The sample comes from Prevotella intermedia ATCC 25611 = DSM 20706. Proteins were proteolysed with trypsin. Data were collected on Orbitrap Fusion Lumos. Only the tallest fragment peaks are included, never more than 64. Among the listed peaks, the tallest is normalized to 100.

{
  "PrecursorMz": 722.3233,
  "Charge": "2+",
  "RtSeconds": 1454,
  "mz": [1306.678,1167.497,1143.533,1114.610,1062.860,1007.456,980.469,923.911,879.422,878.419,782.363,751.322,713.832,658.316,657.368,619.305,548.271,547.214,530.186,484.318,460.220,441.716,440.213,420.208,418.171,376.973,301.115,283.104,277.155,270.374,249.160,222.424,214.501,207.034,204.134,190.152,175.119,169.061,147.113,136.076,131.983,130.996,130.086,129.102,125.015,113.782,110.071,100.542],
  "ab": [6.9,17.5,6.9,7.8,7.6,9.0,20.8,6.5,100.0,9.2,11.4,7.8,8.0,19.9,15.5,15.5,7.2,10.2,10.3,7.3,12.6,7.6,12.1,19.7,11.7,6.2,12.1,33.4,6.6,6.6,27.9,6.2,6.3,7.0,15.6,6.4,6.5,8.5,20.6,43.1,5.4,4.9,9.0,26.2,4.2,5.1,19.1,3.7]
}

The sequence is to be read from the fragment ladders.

The precursor appears at m/z 722.3233 with charge 2+; its neutral mass is 1442.632 Da.

Beginning at water plus a proton (19.018), read the y ions from the C-terminus:
y1 147.113: +128.095 = K
y2 204.134: +57.021 = G
y4 420.208: +216.074 = a gap that fits D + T, or E + S (order open)
y5 548.271: +128.063 = Q
y6 619.305: +71.034 = A
y7 782.363: +163.058 = Y
y8 879.422: +97.059 = P
y9 980.469: +101.047 = T
y10 1143.533: +163.064 = Y
From the last y ion to the intact peptide (MH+): 300.11 = a gap that fits H + Y, or N + W (order open)

What the steps support is (300.11 Da)YTPYAQ(216.074 Da)GK; they leave the rest open.

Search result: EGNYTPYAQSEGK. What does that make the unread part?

- EGN: calculated 300.107, observed 300.11
- SE: calculated 216.075, observed 216.074
Its calculated mass is 1442.631 Da, and the precursor gives 1442.632.

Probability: 0.99
Peak identities: 129.102 y1-H2O+, 130.086 y1-NH3+, 136.076 Y immonium, 147.113 y1+, 169.061 b2-H2O+, 204.134 y2+, 283.104 b3-H2O+, 301.115 b3+, 420.208 y4+, 440.213 y8++, 460.220 internal-PYAQ, 547.214 b5-H2O+, 548.271 y5+, 619.305 y6+, 782.363 y7+, 879.422 y8+, 980.469 y9+, 1143.533 y10+